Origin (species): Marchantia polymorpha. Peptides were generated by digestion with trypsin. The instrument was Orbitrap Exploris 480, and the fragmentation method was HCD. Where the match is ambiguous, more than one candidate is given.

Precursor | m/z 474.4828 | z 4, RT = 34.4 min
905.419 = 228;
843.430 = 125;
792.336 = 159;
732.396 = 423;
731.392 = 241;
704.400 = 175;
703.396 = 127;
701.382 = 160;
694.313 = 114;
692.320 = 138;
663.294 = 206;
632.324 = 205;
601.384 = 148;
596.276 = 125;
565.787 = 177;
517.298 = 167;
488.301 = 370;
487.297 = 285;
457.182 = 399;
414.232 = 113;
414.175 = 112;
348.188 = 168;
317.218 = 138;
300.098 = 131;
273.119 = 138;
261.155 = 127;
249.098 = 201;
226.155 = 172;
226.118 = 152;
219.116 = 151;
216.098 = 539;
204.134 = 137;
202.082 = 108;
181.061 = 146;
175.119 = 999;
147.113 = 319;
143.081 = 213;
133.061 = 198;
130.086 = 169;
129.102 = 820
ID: AAQHLDEPKLEGEESNK
Posterior probability: 0.99
Competing matches: none close
Intensity explained: 28%
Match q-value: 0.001
Neutral mass: 1893.902 Da
Order not shown by the fragments: Q3-E7, P8-K9, G12-E14
Peak labels: y(1)-H2O (129.10) | y(1)-NH3 (130.09) | b(2) (143.08) | y(1) (147.11) | y(2) (261.16) | y(3) (348.19) | y(10)^2 (565.79) | y(6) (663.29) | y(7) (792.34) | y(8) (905.42)
Likely also present: SQVDAELGK (2+, m/z 473.74): y(2) (204.13) | b(2) (216.10) | y(3) (317.22) | y(5) (517.30) | y(6) (632.32) | y(7) (731.39)